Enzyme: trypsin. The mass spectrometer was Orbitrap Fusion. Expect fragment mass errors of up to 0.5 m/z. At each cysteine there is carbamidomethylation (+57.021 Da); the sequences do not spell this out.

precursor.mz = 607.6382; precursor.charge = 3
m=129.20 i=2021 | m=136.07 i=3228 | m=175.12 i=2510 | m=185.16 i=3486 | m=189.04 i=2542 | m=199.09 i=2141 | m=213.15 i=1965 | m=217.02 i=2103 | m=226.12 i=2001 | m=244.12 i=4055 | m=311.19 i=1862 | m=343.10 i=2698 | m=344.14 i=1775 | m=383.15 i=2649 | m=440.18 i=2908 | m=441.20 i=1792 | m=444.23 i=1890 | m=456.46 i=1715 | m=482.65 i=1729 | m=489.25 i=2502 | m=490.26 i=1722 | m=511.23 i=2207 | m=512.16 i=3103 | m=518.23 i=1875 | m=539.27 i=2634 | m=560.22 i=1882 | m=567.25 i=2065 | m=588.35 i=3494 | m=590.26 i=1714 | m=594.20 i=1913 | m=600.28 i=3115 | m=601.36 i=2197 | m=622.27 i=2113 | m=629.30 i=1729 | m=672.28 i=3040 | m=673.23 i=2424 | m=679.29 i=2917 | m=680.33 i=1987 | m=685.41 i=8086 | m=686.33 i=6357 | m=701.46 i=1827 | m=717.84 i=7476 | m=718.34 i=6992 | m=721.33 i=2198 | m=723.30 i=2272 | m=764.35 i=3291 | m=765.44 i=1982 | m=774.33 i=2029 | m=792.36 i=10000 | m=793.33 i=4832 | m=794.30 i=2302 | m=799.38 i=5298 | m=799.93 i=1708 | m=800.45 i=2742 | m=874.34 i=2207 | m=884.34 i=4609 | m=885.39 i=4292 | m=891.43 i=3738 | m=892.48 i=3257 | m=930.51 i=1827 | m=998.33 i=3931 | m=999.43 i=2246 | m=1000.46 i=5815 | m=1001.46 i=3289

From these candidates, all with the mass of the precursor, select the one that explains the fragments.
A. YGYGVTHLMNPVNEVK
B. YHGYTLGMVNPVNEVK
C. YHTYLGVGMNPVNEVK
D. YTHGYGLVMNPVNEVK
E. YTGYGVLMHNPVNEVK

D fits best. Tally of matched b and y ions: 10 for A, 10 for B, 9 for C, 13 for D and 7 for E.

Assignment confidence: very strong
Fragment matches: 489.25 -> y4 | 588.35 -> y5 | 685.41 -> y6 | 799.38 -> y7 | 930.51 -> y8 | 600.28 -> y11++ | 622.27 -> b5 | 679.29 -> b6 | 792.36 -> b7 | 891.43 -> b8 | 512.16 -> b9++ | 774.33 -> b7-H2O | 136.07 -> immonium Y | 793.33 -> b7 isotope